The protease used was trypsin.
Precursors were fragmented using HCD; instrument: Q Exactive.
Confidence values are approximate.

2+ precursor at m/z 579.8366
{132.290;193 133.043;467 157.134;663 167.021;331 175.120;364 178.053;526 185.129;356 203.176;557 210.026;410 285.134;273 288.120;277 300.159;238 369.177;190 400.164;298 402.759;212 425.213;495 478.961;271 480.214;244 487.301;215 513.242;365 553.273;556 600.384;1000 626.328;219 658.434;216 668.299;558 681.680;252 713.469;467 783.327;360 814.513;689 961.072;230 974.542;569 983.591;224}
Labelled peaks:
- y1, 175.120
- y4, 487.301
- y5, 600.384
- y6, 713.469
- y7, 814.513
- y8, 974.542
- b2, 185.129
- a2, 157.134
- imm C(cam), 133.043
Proposed peptide: ALC(cam)TILLAQR (secure, 99%)
Modifications: carbamidomethylation on C3 | Precursor error: -0.4 ppm | Share of listed intensity explained: 39% | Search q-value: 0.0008 | Order not fixed by the main ion series: A1-L2, L7-Q9